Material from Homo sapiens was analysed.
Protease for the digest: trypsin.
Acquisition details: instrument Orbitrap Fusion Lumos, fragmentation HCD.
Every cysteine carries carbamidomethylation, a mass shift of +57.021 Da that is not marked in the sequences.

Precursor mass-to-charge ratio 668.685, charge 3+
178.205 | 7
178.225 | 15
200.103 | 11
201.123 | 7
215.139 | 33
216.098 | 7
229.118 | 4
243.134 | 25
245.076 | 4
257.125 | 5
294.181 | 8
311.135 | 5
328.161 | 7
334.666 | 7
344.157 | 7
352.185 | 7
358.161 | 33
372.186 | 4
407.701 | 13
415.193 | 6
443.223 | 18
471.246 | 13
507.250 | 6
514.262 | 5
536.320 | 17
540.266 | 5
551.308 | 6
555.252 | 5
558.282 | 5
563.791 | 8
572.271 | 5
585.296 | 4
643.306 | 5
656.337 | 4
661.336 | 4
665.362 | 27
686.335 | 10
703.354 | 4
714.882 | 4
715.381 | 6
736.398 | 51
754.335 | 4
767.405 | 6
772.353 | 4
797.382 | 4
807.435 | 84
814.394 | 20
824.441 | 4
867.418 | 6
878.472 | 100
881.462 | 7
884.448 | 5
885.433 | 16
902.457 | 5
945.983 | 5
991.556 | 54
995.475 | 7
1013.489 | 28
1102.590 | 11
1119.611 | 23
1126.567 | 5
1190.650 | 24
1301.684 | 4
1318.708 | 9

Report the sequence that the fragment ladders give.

The precursor ion at m/z 668.685 carries charge 3+, so its neutral mass is 2003.033 Da.

For the y series, read from the C-terminus and start from water plus a proton (19.018):
y2 294.181: +275.163 = a gap that fits F + K (order open)
y 536.320: +242.139 = a gap that fits E + L/I, or K + N (order open)
y 665.362: +129.042 = E
y 736.398: +71.036 = A
y 807.435: +71.037 = A
y 878.472: +71.037 = A
y 991.556: +113.084 = L/I
y 1119.611: +128.055 = Q
y 1190.650: +71.039 = A
y 1318.708: +128.058 = Q
Final y -> MH+: 685.33 = a gap that this step does not resolve

b ions: N-terminus first, starting mass one proton (1.007):
b2 243.134: +242.127 = a gap that fits E + L/I, or K + N (order open)
b3 358.161: +115.027 = D
b4 471.246: +113.085 = L/I
b5 558.282: +87.036 = S
b6 686.335: +128.053 = Q
b7 814.394: +128.059 = Q
b8 885.433: +71.039 = A
b9 1013.489: +128.056 = Q
b10 1126.567: +113.078 = L/I

Partial sequence: <gap 242.127>DLSQQAQLAAAE<gap 242.139><gap 275.163>. Any L could be I.

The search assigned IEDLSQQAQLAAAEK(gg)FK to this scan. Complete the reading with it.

IE weighs 242.127, for the gap of 242.127.
K(gg) weighs 242.138, for the gap of 242.139.
FK weighs 275.163, for the gap of 275.163.
The whole peptide comes to 2003.032 Da, against 2003.033 measured.

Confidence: 0.99
Marked peaks: 294.181 y2, 536.320 y3, 665.362 y4, 736.398 y5, 807.435 y6, 878.472 y7, 991.556 y8, 1119.611 y9, 1190.650 y10, 1318.708 y11, 767.405 y13^2, 881.462 y15^2, 945.983 y16^2, 243.134 b2, 358.161 b3, 471.246 b4, 558.282 b5, 686.335 b6, 814.394 b7, 885.433 b8, 1013.489 b9, 1126.567 b10, 1102.590 y9-17, 551.308 y9-18^2, 1301.684 y11-17, 714.882 y12-18^2, 715.381 y12-17^2, 540.266 b5-18, 867.418 b8-18, 995.475 b9-18, 215.139 a2, 200.103 QA internal, 201.123 LS internal, 216.098 SQ internal, 229.118 DL internal, 245.076 ED internal, 257.125 QQ internal, 328.161 QQA internal, 344.157 SQQ internal, 372.186 EK(gg) internal, 415.193 SQQA internal, 443.223 AEK(gg) internal, 514.262 AAEK(gg) internal